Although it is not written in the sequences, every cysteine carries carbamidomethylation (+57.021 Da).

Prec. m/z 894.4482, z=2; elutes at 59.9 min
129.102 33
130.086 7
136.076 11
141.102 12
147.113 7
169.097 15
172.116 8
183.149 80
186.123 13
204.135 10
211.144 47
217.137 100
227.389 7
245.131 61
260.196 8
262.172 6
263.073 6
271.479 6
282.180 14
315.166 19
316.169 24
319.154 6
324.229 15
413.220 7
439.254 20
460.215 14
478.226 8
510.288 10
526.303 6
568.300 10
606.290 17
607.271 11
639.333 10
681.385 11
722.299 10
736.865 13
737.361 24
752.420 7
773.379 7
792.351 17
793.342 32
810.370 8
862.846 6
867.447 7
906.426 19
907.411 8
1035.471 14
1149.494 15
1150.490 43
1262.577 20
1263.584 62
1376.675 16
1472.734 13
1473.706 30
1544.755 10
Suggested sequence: MIAPILDEIADE[-18.0106]YQGK
Confidence in the match: 0.65
Could also be: MIAPILDEIAD[-18.0106]EYQGK 0.15; MIAPILD[-18.0106]EIADEYQGK 0.05
The doubt is over which residue is modified.
Protein match: Thioredoxin 1 (trxA, P0AA27) | Protein's organism: Escherichia coli
Fragment assignments for the leading candidate:
a2 217.137
b2 245.131
y1-H2O 129.102
b3 316.169
int PILD 439.254
y11 1262.577
y3-NH3 315.166
y7 792.351
y5 606.290
y10 1149.494
int PIL 324.229
int IAP 282.180
y13 1472.734
y2-H2O 186.123
y13²⁺ 736.865
imm Y 136.076
int PILDEI 681.385
int PILDE 568.300
y2 204.135
y4-NH3 478.226
y1-NH3 130.086
y1 147.113
b4 413.220
b5 526.303

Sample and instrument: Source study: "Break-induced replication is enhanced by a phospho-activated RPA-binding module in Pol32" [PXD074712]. Organisms in this study: Escherichia coli and Saccharomyces cerevisiae. Proteins were proteolysed with trypsin. MS/MS on Orbitrap Exploris 480, fragmentation by HCD.